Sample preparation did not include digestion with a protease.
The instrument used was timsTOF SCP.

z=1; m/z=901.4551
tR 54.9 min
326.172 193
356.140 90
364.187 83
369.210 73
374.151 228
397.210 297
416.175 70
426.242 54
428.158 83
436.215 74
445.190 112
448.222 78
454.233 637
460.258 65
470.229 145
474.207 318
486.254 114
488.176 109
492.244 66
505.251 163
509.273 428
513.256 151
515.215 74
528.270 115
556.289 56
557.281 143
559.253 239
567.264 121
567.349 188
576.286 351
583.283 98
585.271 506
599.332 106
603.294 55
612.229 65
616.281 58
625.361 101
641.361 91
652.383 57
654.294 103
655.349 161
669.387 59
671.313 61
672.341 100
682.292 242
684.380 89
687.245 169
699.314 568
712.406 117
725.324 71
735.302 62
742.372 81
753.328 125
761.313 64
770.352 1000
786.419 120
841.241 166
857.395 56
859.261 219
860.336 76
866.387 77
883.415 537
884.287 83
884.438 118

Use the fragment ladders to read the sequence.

The precursor sits at m/z 901.4551 with charge 1+, so the neutral mass is 900.448 Da.

For the y series, read from the C-terminus and start from water plus a proton (19.018):
y? 448.222: +429.204 = unidentified residues
y? 505.251: +57.029 = G
y? 576.286: +71.035 = A
y? 786.419: +210.133 = a gap, perhaps L/I + P
Difference between MH+ and the last y ion: 115.04 = D

b ladder (N-terminus first), start = proton (1.007):
b? 326.172: +325.165 = unidentified residues
b? 397.210: +71.038 = A
b? 454.233: +57.023 = G
b? 585.271: +131.038 = M
b? 699.314: +114.043 = N
b? 770.352: +71.038 = A
Delta mass, final b ion to full peptide (MH+ minus water): 113.09 = L/I

What the steps support is D<210.133>AGMNAL; they leave the rest open. I and L are not distinguished.

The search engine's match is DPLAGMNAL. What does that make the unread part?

- PL: calculated 210.137, observed 210.133
Whole peptide: calculated 900.438 Da, measured 900.448.

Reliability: secure
Annotation: 448.222 is y4, 505.251 is y5, 576.286 is y6, 786.419 is y8, 326.172 is b3, 397.210 is b4, 454.233 is b5, 585.271 is b6, 699.314 is b7, 770.352 is b8, 559.253 is y6-NH3, 672.341 is y7-NH3, 436.215 is b5-H2O, 567.264 is b6-H2O, 682.292 is b7-NH3, 753.328 is b8-NH3, 369.210 is a4, 426.242 is a5, 557.281 is a6, 671.313 is a7, 374.151 is int AGMN